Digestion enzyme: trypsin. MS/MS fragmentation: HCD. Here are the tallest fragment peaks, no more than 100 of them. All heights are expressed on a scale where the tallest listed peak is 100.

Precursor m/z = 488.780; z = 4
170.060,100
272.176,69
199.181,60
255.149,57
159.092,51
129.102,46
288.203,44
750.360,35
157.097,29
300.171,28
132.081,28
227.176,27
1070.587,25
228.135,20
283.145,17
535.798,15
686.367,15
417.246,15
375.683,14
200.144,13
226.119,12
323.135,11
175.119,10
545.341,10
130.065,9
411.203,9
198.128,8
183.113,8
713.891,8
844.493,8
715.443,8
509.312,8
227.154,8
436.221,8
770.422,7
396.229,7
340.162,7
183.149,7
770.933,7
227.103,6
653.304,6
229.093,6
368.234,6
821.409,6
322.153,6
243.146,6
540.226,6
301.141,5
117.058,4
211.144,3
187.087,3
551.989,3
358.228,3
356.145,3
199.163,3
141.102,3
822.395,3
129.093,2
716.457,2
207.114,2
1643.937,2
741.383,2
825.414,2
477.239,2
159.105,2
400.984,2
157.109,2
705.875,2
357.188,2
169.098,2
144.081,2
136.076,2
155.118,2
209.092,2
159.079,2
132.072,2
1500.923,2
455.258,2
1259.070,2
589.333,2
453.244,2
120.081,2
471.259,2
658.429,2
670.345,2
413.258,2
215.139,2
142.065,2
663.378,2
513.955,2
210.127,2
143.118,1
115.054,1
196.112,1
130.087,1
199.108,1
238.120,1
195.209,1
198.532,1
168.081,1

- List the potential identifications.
  WLIINNKPEEGLKELR, 0.99

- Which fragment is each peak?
  y(1) 175.119
y(2) 288.203
y(3) 417.246
y(4) 545.341
y(5) 658.429
y(6) 715.443
y(6) 2+ 358.228
y(7) 844.493
y(9) 1070.587
y(9) 2+ 535.798
y(12) 2+ 713.891
y(13) 2+ 770.422
y(13) 3+ 513.955
b(2) 300.171
b(3) 413.258
y(1)-H2O 157.109
a(2) 272.176
internal PEE 356.145
internal NNK 357.188
immonium W 159.092